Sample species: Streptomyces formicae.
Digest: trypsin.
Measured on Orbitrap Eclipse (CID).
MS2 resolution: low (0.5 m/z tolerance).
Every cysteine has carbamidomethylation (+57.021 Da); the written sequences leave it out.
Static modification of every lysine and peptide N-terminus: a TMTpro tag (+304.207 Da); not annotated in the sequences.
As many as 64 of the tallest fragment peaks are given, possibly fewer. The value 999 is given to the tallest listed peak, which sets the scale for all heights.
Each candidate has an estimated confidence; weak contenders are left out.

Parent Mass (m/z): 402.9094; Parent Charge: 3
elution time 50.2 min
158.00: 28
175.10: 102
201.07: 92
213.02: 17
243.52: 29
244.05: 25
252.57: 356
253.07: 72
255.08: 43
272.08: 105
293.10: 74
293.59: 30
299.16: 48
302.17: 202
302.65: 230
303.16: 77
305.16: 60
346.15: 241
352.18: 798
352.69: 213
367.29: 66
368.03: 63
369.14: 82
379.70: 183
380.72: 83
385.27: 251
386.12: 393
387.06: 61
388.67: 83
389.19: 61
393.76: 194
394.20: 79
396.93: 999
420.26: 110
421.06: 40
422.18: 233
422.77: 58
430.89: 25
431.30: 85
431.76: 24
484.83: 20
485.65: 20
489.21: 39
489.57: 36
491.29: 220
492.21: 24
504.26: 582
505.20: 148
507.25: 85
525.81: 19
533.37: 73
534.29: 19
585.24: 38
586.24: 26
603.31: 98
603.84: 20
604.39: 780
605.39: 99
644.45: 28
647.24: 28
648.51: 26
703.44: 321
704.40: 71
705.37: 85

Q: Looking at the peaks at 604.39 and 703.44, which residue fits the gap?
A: Taking the difference yields 99.05, in agreement with valine (V), residue mass 99.07.

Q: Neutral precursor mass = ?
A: 1205.706 Da, found by subtracting 1.00728 from the m/z and multiplying the difference by 3.

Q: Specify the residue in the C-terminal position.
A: The residue is arginine (R).

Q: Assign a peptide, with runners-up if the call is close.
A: SVLVTGGNR
Probability correct: 0.98

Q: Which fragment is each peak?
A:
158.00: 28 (?)
175.10: 102 (y(1))
201.07: 92 (?)
213.02: 17 (?)
243.52: 29 (?)
244.05: 25 (?)
252.57: 356 (y(5)^2)
253.07: 72 (?)
255.08: 43 (?)
272.08: 105 (y(2)-17)
293.10: 74 (?)
293.59: 30 (?)
299.16: 48 (?)
302.17: 202 (y(6)^2)
302.65: 230 (?)
303.16: 77 (?)
305.16: 60 (?)
346.15: 241 (y(3))
352.18: 798 (b(4)^2)
352.69: 213 (?)
367.29: 66 (?)
368.03: 63 (?)
369.14: 82 (?)
379.70: 183 (?)
380.72: 83 (?)
385.27: 251 (?)
386.12: 393 (?)
387.06: 61 (?)
388.67: 83 (?)
389.19: 61 (?)
393.76: 194 (b(5)-18^2)
394.20: 79 (?)
396.93: 999 (p-18^3)
420.26: 110 (?)
421.06: 40 (?)
422.18: 233 (?)
422.77: 58 (?)
430.89: 25 (?)
431.30: 85 (b(6)^2)
431.76: 24 (?)
484.83: 20 (?)
485.65: 20 (?)
489.21: 39 (?)
489.57: 36 (?)
491.29: 220 (b(2))
492.21: 24 (b(2) iso1)
504.26: 582 (y(5))
505.20: 148 (y(5) iso1)
507.25: 85 (?)
525.81: 19 (?)
533.37: 73 (?)
534.29: 19 (?)
585.24: 38 (?)
586.24: 26 (?)
603.31: 98 (y(6))
603.84: 20 (?)
604.39: 780 (b(3))
605.39: 99 (b(3) iso1)
644.45: 28 (?)
647.24: 28 (?)
648.51: 26 (?)
703.44: 321 (b(4))
704.40: 71 (b(4) iso1)
705.37: 85 (?)

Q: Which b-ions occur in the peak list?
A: b2, b3, b4 and b6.